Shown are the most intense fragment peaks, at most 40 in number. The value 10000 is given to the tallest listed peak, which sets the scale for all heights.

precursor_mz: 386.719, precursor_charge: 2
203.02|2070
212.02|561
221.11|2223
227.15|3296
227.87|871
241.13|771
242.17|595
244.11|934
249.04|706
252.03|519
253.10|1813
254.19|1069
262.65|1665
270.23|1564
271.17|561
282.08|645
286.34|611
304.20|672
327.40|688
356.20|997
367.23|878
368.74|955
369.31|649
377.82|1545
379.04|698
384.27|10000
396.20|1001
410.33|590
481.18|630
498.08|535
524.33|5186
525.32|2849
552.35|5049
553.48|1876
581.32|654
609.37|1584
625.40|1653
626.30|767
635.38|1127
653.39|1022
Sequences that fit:
1) LRNPATT 98%
Elemental formula: C32H57N11O11; Calculated monoisotopic mass: 771.4239 Da; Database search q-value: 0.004; Measured neutral mass: 771.423 Da; Stretches of unproven order: L1-R2
Matched peaks: 221.11 [y2], 270.23 [b2], 384.27 [b3], 481.18 [b4], 552.35 [b5], 653.39 [b6], 253.10 [b2-NH3], 367.23 [b3-NH3], 635.38 [b6-H2O], 356.20 [a3], 625.40 [a6], 377.82 [precursor-H2O²⁺], 553.48 [b5 isotope]

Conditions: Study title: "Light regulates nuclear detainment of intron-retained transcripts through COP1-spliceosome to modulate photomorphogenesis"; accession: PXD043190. Sample source (organism): Arabidopsis thaliana. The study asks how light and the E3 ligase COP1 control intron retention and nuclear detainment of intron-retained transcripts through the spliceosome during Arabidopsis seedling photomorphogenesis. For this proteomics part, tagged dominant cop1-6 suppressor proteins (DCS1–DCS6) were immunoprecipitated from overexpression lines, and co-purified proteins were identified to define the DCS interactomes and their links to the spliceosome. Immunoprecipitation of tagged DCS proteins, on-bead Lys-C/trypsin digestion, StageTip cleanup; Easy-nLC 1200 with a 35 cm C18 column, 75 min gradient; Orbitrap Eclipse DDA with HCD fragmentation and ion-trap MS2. Enzyme used for proteolysis: trypsin. The spectra were recorded with HCD fragmentation. Fragments were measured at unit resolution, so match them within 0.5 m/z.